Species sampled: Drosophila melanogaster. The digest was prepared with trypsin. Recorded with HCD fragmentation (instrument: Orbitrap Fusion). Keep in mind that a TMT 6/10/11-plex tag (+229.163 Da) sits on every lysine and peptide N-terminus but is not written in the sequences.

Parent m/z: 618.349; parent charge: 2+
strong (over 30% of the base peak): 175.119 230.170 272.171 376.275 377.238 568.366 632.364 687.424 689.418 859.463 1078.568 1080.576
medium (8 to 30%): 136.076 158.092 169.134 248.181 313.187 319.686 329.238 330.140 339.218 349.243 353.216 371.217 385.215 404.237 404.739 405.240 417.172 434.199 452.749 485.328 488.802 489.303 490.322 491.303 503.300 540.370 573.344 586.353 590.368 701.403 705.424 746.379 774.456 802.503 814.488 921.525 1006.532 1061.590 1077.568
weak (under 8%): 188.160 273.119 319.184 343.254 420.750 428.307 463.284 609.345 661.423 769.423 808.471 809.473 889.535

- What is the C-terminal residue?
  Arginine [R].

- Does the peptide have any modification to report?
  None.

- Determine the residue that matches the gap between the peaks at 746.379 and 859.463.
  Delta = 113.084; match: leucine or isoleucine (L/I) (residue mass 113.084).

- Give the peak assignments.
  y1-NH3 = 158.092, y1 = 175.119, whole tag = 230.170, y2-NH3 = 273.119, int. LQA = 313.187, y3-NH3 = 330.140, a1 = 349.243, b1 = 377.238, y4-NH3 = 417.172, y4 = 434.199, b2 = 490.322, parent-H2O++ = 609.345, a4 = 661.423, b4 = 689.418, y7 = 746.379, b5 = 802.503, y8 = 859.463, b6 = 889.535, b8 = 1061.590

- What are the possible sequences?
  FLQAISGDR
Reliability: 99%